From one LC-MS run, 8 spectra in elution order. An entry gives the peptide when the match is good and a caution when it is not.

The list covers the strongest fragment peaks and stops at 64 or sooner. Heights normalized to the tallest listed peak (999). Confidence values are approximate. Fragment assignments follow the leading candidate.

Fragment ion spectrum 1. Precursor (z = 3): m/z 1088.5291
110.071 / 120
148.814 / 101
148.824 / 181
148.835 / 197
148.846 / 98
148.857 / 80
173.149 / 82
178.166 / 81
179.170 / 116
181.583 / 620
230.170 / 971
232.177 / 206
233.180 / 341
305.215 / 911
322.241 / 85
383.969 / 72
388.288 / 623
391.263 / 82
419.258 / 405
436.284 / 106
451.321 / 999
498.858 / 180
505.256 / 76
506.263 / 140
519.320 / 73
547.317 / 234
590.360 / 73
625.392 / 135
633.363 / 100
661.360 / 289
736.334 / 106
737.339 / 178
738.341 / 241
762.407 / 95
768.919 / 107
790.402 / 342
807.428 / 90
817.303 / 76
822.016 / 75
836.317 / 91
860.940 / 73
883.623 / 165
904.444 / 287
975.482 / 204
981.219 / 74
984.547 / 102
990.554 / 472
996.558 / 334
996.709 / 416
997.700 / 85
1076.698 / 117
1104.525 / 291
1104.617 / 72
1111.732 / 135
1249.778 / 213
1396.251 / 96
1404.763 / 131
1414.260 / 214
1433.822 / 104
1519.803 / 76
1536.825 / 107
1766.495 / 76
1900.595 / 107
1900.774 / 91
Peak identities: 451.321: y1, 883.623: y2, 996.709: y3, 498.858: y3++, 1111.732: y4, 419.258: b1, 547.317: b2, 661.360: b3, 790.402: b4, 904.444: b5, 975.482: b6, 1104.525: b7, 1536.825: b8, 768.919: b8++, 1519.803: b8-NH3, 860.940: b10-H3PO4++, 391.263: a1, 519.320: a2, 633.363: a3, 762.407: a4, 305.215: whole tag
Proposed sequence: (+304.21)-NQNENAEK(+304.21)S(+79.97)DS(+79.97)S(+79.97)DLK(+304.21)K(+304.21) [highly likely, 95%]
Modifications: a TMTpro tag on the N-terminus, a TMTpro tag on K8, phosphorylation on S9, phosphorylation on S11, phosphorylation on S12, a TMTpro tag on K15 and a TMTpro tag on K16; Matched intensity: 42%; Protein: H/ACA ribonucleoprotein complex subunit 4, putative (PF3D7_1417500, Q8ILS0); Location: 445-460; Observed mass: 3262.565 Da; Order not shown by the fragments: S9-S12

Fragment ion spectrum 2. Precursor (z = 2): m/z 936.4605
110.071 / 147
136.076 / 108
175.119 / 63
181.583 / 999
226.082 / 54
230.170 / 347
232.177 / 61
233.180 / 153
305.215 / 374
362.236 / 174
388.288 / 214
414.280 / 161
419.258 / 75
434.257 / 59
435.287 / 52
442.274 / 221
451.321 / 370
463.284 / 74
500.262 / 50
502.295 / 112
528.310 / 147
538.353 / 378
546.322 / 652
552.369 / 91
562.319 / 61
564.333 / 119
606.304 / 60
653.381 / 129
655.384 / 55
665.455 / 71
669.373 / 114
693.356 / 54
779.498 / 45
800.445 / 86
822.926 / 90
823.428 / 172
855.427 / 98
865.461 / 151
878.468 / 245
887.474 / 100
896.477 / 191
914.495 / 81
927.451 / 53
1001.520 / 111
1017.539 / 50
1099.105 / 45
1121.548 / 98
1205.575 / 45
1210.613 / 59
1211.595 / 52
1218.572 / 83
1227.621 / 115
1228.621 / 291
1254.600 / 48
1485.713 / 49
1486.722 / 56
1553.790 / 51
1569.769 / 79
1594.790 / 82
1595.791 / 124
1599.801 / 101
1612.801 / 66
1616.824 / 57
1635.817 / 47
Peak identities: 451.321: y1, 538.353: y2, 653.381: y3, 800.445: y4, 914.495: y5, 1001.520: y6, 1227.621: y8, 362.236: b1, 463.284: b2, 896.477: y5-H2O, 546.322: b3-H3PO4, 435.287: a2, 927.451: p-NH3++, 305.215: whole tag, 1228.621: y8 isotope
Proposed sequence: (+304.21)-GTT(+79.97)PESNFDSK(+304.21) at M+1 [highly likely, 95%]
Modifications: a TMTpro tag on the N-terminus, phosphorylation on T3 and a TMTpro tag on K11; Matched intensity: 35%; Protein: Early transcribed membrane protein 10.2 (PF3D7_1033200, Q8IJ76); Location: 265-275; Observed mass: 1870.906 Da (M+1 peak); Order not shown by the fragments: P4-E5

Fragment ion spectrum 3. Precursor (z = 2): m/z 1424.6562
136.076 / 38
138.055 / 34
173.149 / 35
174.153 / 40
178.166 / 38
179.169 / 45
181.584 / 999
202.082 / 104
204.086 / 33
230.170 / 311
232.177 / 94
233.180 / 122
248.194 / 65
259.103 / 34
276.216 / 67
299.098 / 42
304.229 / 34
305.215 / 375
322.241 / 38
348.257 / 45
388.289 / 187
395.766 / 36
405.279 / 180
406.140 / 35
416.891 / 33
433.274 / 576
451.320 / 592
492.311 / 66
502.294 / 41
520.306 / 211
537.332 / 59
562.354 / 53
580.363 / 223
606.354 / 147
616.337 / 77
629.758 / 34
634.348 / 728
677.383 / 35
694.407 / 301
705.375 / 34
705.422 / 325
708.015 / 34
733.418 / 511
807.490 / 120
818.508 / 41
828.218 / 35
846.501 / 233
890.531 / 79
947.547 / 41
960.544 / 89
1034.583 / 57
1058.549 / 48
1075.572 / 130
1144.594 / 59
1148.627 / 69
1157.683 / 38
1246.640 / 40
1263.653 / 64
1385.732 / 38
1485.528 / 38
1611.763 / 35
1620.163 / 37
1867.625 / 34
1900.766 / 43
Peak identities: 451.320: y1, 580.363: y2, 694.407: y3, 807.490: y4, 433.274: b1, 520.306: b2, 634.348: b3, 733.418: b4, 846.501: b5, 960.544: b6, 1075.572: b7, 562.354: y2-H2O, 677.383: y3-NH3, 890.531: y5-CH4SO, 947.547: y6-CH4SO, 1034.583: y7-CH4SO, 1148.627: y8-CH4SO, 1263.653: y9-CH4SO, 502.294: b2-H2O, 616.337: b3-H2O, 1058.549: b7-NH3, 1144.594: b8-H3PO4, 405.279: a1, 492.311: a2, 606.354: a3, 705.422: a4, 818.508: a5, 202.082: int SN, 259.103: int NSG, 406.140: int NSGM(+15.99), 136.076: immonium Y, 305.215: whole tag
Proposed sequence: (+304.21)-QSNVLNDS(+79.97)YDDNSGM(+15.99)INEK(+304.21) at M+1 [about even, 45%]; or (+304.21)-QSNVLNDSY(+79.97)DDNSGM(+15.99)INEK(+304.21) at M+1 [less likely, 35%]; or (+304.21)-QSNVLNDSYDDNS(+79.97)GM(+15.99)INEK(+304.21) at M+1 [less likely, 20%]
Protein: Uncharacterized protein (PF3D7_0508900, Q8I414); Location: 734-752; Observed mass: 2847.298 Da (M+1 peak)

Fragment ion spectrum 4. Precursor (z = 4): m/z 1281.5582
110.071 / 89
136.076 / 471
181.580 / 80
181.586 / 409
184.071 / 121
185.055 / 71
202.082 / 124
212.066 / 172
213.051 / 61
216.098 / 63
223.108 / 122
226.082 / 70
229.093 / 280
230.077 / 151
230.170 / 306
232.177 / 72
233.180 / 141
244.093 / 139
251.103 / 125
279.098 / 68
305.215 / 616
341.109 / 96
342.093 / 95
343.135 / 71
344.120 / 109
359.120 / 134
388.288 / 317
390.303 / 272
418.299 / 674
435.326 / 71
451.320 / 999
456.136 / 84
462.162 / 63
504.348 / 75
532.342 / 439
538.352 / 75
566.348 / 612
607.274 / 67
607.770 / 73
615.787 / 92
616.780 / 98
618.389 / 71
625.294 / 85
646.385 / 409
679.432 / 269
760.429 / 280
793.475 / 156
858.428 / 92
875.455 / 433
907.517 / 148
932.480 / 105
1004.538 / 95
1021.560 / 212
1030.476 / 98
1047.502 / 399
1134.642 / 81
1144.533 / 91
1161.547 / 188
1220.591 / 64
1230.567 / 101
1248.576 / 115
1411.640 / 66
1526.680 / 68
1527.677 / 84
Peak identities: 451.320: y1, 566.348: y2, 679.432: y3, 793.475: y4, 907.517: y5, 1021.560: y6, 1134.642: y7, 418.299: b1, 532.342: b2, 646.385: b3, 760.429: b4, 875.455: b5, 932.480: b6, 1047.502: b7, 1161.547: b8, 1248.576: b9, 1411.640: b10, 1526.680: b11, 1004.538: y6-NH3, 858.428: b5-NH3, 1030.476: b7-NH3, 1230.567: b9-H2O, 390.303: a1, 504.348: a2, 618.389: a3, 1220.591: a9, 184.071: int NS-H2O, 202.082: int NS, 216.098: int NE-CO, 223.108: int SY-CO, 226.082: int NE-H2O, 229.093: int NN, 230.077: int ND, 244.093: int NE, 251.103: int SY, 279.098: int YD, 341.109: int DNE-H2O, 343.135: int NNN, 344.120: int NND, 359.120: int DNE, 110.071: immonium H, 136.076: immonium Y, 305.215: whole tag, 1527.677: b11 isotope
Proposed sequence: (+304.21)-LNNNDGDNSYDNENDMINNDYNERHS(+79.97)GNNSYINNNLDK(+304.21) at M+2 [about even, 45%]; or (+304.21)-LNNNDGDNSYDNENDMINNDYNERHSGNNS(+79.97)YINNNLDK(+304.21) at M+2 [about even, 40%]
Observed mass: 5122.204 Da (M+2 peak)

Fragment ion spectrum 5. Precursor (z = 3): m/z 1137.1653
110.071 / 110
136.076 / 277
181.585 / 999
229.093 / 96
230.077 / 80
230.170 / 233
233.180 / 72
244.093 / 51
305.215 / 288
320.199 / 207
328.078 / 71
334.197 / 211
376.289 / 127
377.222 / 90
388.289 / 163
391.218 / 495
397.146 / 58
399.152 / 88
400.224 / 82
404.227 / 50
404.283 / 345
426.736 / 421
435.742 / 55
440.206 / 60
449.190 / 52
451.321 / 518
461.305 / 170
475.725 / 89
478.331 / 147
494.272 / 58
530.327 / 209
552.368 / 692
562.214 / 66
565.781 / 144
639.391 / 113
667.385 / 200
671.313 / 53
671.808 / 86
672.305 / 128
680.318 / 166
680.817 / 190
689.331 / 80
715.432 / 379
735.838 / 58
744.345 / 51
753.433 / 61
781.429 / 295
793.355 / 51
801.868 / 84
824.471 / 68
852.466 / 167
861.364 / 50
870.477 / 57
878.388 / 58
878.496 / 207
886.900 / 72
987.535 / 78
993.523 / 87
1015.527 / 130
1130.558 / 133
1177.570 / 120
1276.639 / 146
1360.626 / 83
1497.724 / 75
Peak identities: 451.321: y1, 552.368: y2, 715.432: y3, 878.496: y4, 993.523: y5, 404.283: b1, 461.305: b2, 440.206: b5++, 475.725: b6++, 1177.570: y7-H3PO4, 1276.639: y8-H3PO4, 530.327: b3-H3PO4, 667.385: b4-H3PO4, 334.197: b4-H3PO4++, 781.429: b5-H3PO4, 391.218: b5-H3PO4++, 852.466: b6-H3PO4, 426.736: b6-H3PO4++, 1015.527: b7-H3PO4, 1130.558: b8-H3PO4, 565.781: b8-H3PO4++, 680.318: b10-H3PO4++, 744.345: b11-H3PO4++, 886.900: b14-H3PO4++, 376.289: a1, 229.093: int NN, 230.077: int DN, 244.093: int DQ, 110.071: immonium H, 136.076: immonium Y, 305.215: whole tag, 680.817: b10-H3PO4++ isotope
Proposed sequence: (+304.21)-VGS(+79.97)HNAYDNDQNNGYVS(+79.97)DDYYTK(+304.21) at M+2 [highly likely, 90%]
Modifications: a TMTpro tag on the N-terminus, phosphorylation on S3, phosphorylation on S17 and a TMTpro tag on K23; Matched intensity: 65%; Protein: Kelch domain-containing protein, putative (PF3D7_1468100, Q8IKF6); Location: 1459-1481; Observed mass: 3408.474 Da (M+2 peak); Order not shown by the fragments: S3-N5, Y7-D18

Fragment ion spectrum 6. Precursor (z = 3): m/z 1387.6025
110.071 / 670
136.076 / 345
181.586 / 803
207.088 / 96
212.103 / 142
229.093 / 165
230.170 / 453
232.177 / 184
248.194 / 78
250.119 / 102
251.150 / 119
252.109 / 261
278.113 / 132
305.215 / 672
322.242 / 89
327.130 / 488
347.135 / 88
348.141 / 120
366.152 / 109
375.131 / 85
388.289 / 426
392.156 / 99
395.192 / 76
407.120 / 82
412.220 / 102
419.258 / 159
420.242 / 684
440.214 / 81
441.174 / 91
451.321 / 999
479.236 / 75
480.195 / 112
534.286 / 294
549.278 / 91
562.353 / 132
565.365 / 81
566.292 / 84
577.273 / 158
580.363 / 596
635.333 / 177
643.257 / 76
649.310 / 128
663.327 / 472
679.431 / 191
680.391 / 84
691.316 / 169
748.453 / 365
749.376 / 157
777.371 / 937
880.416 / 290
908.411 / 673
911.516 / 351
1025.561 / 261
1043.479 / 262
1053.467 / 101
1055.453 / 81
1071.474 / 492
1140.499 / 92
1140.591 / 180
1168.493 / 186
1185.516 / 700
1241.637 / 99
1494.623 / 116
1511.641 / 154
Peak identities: 451.321: y1, 580.363: y2, 679.431: y3, 420.242: b1, 534.286: b2, 663.327: b3, 777.371: b4, 908.411: b5, 1071.474: b6, 1185.516: b7, 1511.641: b10, 562.353: y2-H2O, 748.453: y4-H3PO4, 911.516: y5-H3PO4, 1025.561: y6-H3PO4, 1053.467: b6-H2O, 1168.493: b7-NH3, 1494.623: b10-NH3, 635.333: a3, 749.376: a4, 880.416: a5, 1043.479: a6, 212.103: int NP, 229.093: int NN, 250.119: int YN-CO, 251.150: int IH, 252.109: int HN, 278.113: int YN, 327.130: int PND, 366.152: int HNN, 375.131: int ENM, 392.156: int NNY, 440.214: int PNDI, 441.174: int NYY, 479.236: int IHNN, 480.195: int HNNN, 577.273: int PNDIH, 691.316: int PNDIHN, 110.071: immonium H, 136.076: immonium Y, 305.215: whole tag
Proposed sequence: (+304.21)-DNENMYNPNDIHNNNYNNYYTNNYS(+79.97)VEK(+304.21) at M+2 [almost certain, 98%]
Modifications: a TMTpro tag on the N-terminus, phosphorylation on S25 and a TMTpro tag on K28; Matched intensity: 77%; Protein: Inner membrane complex protein 1e, putative (PF3D7_0304100, O97229); Location: 35-62; Observed mass: 4159.786 Da (M+2 peak); Order not shown by the fragments: P8-D10, I11-S25

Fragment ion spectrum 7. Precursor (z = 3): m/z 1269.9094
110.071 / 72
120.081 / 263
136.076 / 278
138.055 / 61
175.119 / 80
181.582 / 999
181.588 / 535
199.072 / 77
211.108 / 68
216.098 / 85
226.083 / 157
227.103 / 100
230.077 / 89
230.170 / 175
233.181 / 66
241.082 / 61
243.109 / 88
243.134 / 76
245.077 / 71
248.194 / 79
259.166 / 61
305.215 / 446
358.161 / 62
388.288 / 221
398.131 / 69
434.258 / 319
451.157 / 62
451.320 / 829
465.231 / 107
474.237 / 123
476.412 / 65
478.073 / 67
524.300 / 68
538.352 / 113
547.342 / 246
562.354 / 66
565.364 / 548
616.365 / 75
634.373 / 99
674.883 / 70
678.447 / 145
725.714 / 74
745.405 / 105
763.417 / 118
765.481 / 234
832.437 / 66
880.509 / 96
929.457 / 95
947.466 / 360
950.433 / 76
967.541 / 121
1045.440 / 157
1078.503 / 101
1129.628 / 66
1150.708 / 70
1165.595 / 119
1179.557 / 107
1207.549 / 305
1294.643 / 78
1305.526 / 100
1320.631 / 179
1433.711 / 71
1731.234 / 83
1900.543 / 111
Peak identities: 451.320: y1, 565.364: y2, 678.447: y3, 765.481: y4, 880.509: y5, 967.541: y6, 434.258: b1, 547.342: b2, 634.373: b3, 763.417: b4, 1045.440: b6, 1305.526: b8, 1294.643: y9-CH4SO, 616.365: b3-H2O, 745.405: b4-H2O, 832.437: b5-H3PO4, 947.466: b6-H3PO4, 1078.503: b7-H3PO4, 1207.549: b8-H3PO4, 1320.631: b9-H3PO4, 1433.711: b10-H3PO4, 230.077: int ND, 243.109: int NQ, 243.134: int EL, 245.077: int ED, 358.161: int LED, 120.081: immonium F, 305.215: whole tag
Proposed sequence: (+304.21)-ELSES(+79.97)DMELLNQENDGFLEDM(+15.99)SDSINK(+304.21) at M+1 [more likely than not, 80%]; or (+304.21)-ELSES(+79.97)DMELLNQEN(+0.98)DGFLEDM(+15.99)SDSINK(+304.21) [less likely, 10%]; or (+304.21)-ELSES(+79.97)DMELLN(+0.98)QENDGFLEDM(+15.99)SDSINK(+304.21) [less likely, 5%]
Protein: Plasmodium RESA N-terminal domain-containing protein (PF3D7_1001800, Q8IK18); Location: 106-132; Observed mass: 3806.706 Da (M+1 peak)

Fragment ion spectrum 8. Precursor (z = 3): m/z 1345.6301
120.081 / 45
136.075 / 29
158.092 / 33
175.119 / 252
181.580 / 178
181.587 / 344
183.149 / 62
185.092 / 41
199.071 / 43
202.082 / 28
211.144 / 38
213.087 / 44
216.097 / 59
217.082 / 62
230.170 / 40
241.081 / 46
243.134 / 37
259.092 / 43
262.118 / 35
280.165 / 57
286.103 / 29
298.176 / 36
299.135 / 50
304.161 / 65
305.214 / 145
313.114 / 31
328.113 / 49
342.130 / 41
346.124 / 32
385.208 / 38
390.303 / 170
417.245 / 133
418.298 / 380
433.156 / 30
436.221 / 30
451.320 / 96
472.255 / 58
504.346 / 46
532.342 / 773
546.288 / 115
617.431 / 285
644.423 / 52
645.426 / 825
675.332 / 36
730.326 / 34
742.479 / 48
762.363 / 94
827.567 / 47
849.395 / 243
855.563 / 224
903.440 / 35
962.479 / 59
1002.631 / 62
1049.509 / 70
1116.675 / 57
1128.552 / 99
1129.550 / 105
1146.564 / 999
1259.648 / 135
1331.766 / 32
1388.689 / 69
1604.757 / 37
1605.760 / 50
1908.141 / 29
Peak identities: 175.119: y1, 304.161: y2, 417.245: y3, 546.288: y4, 675.332: y5, 762.363: y6, 849.395: y7, 962.479: y8, 1049.509: y9, 1146.564: y10, 1259.648: y11, 1388.689: y12, 1604.757: y14, 418.298: b1, 532.342: b2, 645.426: b3, 742.479: b4, 855.563: b5, 1002.631: b6, 1116.675: b7, 1331.766: b9, 158.092: y1-NH3, 1128.552: y10-H2O, 390.303: a1, 504.346: a2, 617.431: a3, 827.567: a5, 183.149: int IP-CO, 185.092: int PS, 199.071: int SE-H2O, 202.082: int NS, 211.144: int IP, 216.097: int SQ, 217.082: int SE, 241.081: int EE-H2O, 243.134: int EL, 259.092: int EE, 262.118: int FN, 280.165: int LPS-H2O, 298.176: int LPS, 328.113: int SEE-H2O, 346.124: int SEE, 385.208: int PSLS, 433.156: int SSEE, 472.255: int PIFN, 120.081: immonium F, 305.214: whole tag, 1129.550: y10-H2O isotope, 1605.760: y14 isotope
Proposed sequence: (+304.21)-INIPIFNSQTNTEEDT(+79.97)NNSEELPSLSSEEIER at M+1 [less likely, 30%]; or (+304.21)-INIPIFNSQTNT(+79.97)EEDTNNSEELPSLSSEEIER at M+1 [less likely, 25%]; or (+304.21)-INIPIFNSQT(+79.97)NTEEDTNNSEELPSLSSEEIER at M+1 [less likely, 25%]; or (+304.21)-INIPIFNSQTNTEEDTNNS(+79.97)EELPSLSSEEIER at M+1 [less likely, 10%]
Protein: Non-canonical E2 ubiquitin-conjugating enzyme C-terminal domain-containing protein (PF3D7_0811400, C0H4U0); Location: 319-350; Observed mass: 4033.868 Da (M+1 peak)

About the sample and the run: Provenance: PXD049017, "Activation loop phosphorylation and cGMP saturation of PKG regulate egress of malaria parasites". Species: Plasmodium falciparum 3D7. The study examines how stimulation loop phosphorylation (T695) and cGMP binding regulate the Plasmodium falciparum cGMP-dependent protein kinase PKG during egress. Schizonts from a PKG-GFP control line and rapamycin-treated T695A and T695E mutant lines were synchronised with compound 2, released for 15 minutes, and profiled by TMTpro 18-plex phosphoproteomics. All conditions are mixed in each run. Sample conditions: strain: 3D7; material: schizonts; treatment: compound 2 for 2 h then washout for 15 min; extract: phosphopeptides (SMOAC TiO2 and Fe-NTA), high pH reversed-phase fraction; tmt mix: PKG-GFP control, pkg T695A and pkg T695E lines (rapamycin treated), 3 biological x 2 technical replicates; fraction: 4. The peptides come from proteins digested with trypsin. The mass spectrometer used was Orbitrap Eclipse, with HCD as the fragmentation method.